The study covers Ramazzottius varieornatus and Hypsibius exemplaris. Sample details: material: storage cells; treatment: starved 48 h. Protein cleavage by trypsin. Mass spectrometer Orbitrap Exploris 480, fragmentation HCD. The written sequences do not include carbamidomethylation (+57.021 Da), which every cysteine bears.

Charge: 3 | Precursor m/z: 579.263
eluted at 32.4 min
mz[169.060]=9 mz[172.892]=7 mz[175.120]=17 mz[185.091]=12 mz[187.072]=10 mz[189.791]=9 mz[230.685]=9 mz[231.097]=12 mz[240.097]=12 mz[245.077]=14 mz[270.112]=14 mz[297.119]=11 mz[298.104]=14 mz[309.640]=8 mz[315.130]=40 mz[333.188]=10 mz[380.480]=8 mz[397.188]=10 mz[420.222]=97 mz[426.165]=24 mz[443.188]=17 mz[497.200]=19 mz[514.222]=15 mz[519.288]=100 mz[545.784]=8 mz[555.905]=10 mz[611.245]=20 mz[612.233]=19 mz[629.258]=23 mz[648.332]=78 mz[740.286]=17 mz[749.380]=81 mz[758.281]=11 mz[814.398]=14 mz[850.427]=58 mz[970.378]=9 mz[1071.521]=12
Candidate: QGEQADEQTTEVSSAR (99%)
Modifications: none; Monoisotopic mass: 1734.7656 Da; Matched intensity: 83%; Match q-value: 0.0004; From protein: Fibronectin type-III domain-containing protein (BV898_06985, A0A1W0WUQ3); Location: 225-240; Species: Hypsibius exemplaris; Neutral mass: 1734.767 Da
Explained peaks: 169.060 b2-NH3 | 175.120 y1 | 187.072 int GE | 231.097 int TE | 245.077 int DE | 297.119 b3-H2O | 298.104 b3-NH3 | 315.130 b3 | 333.188 y3 | 420.222 y4 | 426.165 b4-NH3 | 443.188 b4 | 497.200 b5-NH3 | 514.222 b5 | 519.288 y5 | 611.245 b6-H2O | 612.233 b6-NH3 | 629.258 b6 | 648.332 y6 | 740.286 b7-H2O | 749.380 y7 | 850.427 y8 | 970.378 b9-NH3